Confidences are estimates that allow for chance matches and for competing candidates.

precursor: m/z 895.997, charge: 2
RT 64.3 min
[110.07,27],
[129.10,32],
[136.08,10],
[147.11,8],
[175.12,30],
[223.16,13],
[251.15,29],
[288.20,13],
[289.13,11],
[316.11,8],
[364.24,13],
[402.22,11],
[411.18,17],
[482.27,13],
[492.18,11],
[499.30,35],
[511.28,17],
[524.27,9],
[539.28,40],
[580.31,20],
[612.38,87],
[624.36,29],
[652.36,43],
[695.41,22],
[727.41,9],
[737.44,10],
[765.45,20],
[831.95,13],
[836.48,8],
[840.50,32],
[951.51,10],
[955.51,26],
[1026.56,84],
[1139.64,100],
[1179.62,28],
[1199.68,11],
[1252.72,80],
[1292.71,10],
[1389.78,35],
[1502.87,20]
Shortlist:
  KC[Carbamidomethyl]LHLIADLDIPVQR 99%
Mods: carbamidomethylation on C2
Formula: C79H135N23O22S
Calculated monoisotopic mass: 1789.9873 Da
Explained intensity: 81%
Cleavages seen: 12 of 14
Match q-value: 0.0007
Order not shown by the fragments: P12-Q14
Identified fragments: [(110.07, "immonium H"), (175.12, "y1"), (223.16, "int. LH-28"), (251.15, "int. LH"), (289.13, "b2"), (364.24, "int. LHL"), (402.22, "b3"), (411.18, "int. C[Carbamidomethyl]LH"), (482.27, "y4-17"), (499.30, "y4"), (511.28, "a4"), (524.27, "int. C[Carbamidomethyl]LHL"), (539.28, "b4"), (612.38, "y5"), (624.36, "a5"), (652.36, "b5"), (727.41, "y6"), (737.44, "a6"), (765.45, "b6"), (831.95, "y14(2+)"), (836.48, "b7"), (840.50, "y7"), (951.51, "b8"), (1026.56, "y9"), (1139.64, "y10"), (1179.62, "b10"), (1252.72, "y11"), (1292.71, "b11"), (1502.87, "y13")]

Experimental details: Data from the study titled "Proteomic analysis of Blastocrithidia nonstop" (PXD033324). Sample conditions: organism: Blastocrithidia nonstop; strain: p57; material: cells; extract: tryptic peptides (FASP). The digesting enzyme was trypsin. Instrument: LTQ Orbitrap Elite (fragmentation by HCD).